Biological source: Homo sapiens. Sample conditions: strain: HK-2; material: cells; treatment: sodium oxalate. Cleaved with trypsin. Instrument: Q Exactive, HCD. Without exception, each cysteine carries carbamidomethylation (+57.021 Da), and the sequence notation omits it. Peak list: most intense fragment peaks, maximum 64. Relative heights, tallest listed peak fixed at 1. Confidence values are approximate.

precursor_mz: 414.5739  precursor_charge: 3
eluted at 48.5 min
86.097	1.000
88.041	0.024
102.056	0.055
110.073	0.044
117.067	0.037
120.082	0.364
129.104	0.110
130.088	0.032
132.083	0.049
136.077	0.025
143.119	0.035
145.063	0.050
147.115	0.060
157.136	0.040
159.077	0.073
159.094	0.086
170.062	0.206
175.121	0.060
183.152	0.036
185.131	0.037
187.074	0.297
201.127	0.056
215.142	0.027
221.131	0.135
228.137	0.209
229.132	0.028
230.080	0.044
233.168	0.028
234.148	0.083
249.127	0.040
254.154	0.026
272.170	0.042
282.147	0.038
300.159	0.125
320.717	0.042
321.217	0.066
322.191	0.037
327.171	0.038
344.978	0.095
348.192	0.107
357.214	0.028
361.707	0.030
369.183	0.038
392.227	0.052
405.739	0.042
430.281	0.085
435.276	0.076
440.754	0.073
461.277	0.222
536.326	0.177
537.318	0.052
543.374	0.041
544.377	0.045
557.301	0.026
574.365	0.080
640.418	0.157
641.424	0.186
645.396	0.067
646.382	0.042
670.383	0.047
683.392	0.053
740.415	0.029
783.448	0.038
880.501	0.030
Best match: TFIPHLESLGK
Confidence in the match: 99%
Modifications: none | Chemical formula: C58H92N14O16 | Calculated monoisotopic mass: 1240.6816 Da | Protein match: Dimethyladenosine transferase 2, mitochondrial (TFB2M, Q9H5Q4) | Protein positions: 128-138 | Measured neutral mass: 1240.700 Da | Order taken from the database: T1-F2, L6-G10
Ions assigned:
- y1, 147.115
- y6, 646.382
- y7, 783.448
- y7++, 392.227
- y8, 880.501
- y8++, 440.754
- b2, 249.127
- y1-H2O, 129.104
- y1-NH3, 130.088
- a2, 221.131
- immonium L/I, 86.097
- immonium E, 102.056
- immonium H, 110.073
- immonium F, 120.082
Another precursor seems to contribute: LKDLEALLNSK (3+, m/z 415.25): y2 234.148, y3 348.192, y4 461.277, y5 574.365, b6 670.383